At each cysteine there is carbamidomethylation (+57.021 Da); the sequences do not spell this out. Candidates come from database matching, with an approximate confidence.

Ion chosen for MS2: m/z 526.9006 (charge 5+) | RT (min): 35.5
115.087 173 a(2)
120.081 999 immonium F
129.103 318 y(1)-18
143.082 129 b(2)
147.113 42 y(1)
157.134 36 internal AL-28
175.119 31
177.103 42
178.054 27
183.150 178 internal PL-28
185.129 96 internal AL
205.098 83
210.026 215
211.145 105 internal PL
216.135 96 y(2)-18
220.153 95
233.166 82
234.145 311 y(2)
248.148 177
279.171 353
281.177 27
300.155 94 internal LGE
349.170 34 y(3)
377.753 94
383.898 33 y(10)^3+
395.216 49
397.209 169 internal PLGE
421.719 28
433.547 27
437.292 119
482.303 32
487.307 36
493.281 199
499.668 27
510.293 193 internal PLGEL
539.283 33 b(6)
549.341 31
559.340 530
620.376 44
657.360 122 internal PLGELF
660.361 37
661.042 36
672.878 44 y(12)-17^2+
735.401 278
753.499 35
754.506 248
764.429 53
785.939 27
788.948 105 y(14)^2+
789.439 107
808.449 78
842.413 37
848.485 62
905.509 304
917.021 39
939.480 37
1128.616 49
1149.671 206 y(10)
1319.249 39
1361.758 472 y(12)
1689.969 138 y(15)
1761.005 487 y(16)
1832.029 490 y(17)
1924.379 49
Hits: {"AAPLGELFAALSKPDVHRVPIVDSK": "99%"}
Chemical formula: C120H196N32O34 | Precursor mass error: +2.8 ppm | Bond coverage: 11 of 24 | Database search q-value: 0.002 | Stretches of unproven order: P3-E6, L7-F8, S12-K13, P14-D15, V16-V22

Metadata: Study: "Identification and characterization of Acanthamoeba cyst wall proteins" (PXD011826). Biological source: Acanthamoeba castellanii str. Neff. Recorded for this sample: strain: Neff; material: purified mature cyst walls. enzyme=trypsin.